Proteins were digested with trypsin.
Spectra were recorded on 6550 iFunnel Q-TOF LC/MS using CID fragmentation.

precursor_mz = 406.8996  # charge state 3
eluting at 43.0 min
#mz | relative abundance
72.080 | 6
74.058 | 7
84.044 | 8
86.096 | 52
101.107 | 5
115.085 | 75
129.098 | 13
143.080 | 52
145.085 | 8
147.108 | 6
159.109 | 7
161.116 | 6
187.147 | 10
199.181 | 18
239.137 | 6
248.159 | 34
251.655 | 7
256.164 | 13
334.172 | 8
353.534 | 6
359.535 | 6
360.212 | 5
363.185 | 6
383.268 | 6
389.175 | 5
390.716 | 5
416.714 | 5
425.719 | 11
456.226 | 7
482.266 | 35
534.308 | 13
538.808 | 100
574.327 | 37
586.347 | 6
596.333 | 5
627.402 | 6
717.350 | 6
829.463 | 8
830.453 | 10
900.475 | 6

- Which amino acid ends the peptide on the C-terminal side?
  It is lysine (K).

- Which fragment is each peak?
  y2 +TK (248.159), y3 +D (363.185), y7^2 (425.719), y8^2 +L (482.266), y9^2 +L (538.808), y10^2 +A (574.327), b2 +AA (143.080), b3 +L (256.164), y7-18^2 (416.714), a2 (115.085), immonium L/I (86.096), immonium K (101.107)

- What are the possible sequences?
  - AALLRPFSDTK | 99%

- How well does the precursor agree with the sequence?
  That is an error of +0.1 ppm, since the calculated m/z is 406.8996.